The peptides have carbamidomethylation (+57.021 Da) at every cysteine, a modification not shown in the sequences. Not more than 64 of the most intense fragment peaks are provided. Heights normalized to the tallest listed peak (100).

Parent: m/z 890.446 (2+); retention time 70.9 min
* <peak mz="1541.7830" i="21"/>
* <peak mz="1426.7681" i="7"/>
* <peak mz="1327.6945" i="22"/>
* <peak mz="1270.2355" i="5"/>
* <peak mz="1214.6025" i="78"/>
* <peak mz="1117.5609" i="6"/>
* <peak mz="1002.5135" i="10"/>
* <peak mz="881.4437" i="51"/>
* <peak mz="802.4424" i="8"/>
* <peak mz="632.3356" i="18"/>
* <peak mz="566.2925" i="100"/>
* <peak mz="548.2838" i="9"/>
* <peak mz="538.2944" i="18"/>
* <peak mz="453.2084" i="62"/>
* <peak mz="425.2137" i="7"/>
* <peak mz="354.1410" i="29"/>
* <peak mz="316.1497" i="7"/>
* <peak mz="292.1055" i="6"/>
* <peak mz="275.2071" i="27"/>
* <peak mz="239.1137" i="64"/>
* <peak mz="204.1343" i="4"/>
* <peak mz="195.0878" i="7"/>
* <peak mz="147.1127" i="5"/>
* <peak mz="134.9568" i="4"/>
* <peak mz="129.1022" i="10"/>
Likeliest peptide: HTDVIPDEAAVNQDKK (prob. 99%)
Formula: C75H122N22O28
Calculated mass: 1778.8799 Da
Explained intensity: 93%
Bonds covered: 9 of 15
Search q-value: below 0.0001
Observed mass: 1778.877 Da
Order not fixed by the main ion series: H1-T2, P6-D7, E8-A9, A10-V11, N12-D14
Peak assignments: 147.1127 (y1), 275.2071 (y2), 632.3356 (y5), 802.4424 (y7), 1002.5135 (y9), 1214.6025 (y11), 1327.6945 (y12), 1541.7830 (y14), 239.1137 (b2), 354.1410 (b3), 453.2084 (b4), 566.2925 (b5), 129.1022 (y1-H2O), 548.2838 (b5-H2O), 425.2137 (a4), 538.2944 (a5), 881.4437 (p-H2O++), 316.1497 (int. TDV)

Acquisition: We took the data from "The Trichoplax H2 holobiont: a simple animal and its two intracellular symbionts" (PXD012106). Derived from Trichoplax sp. H2. Conditions of this sample: material: whole animals. Protease: trypsin. Measured on Q Exactive (HCD).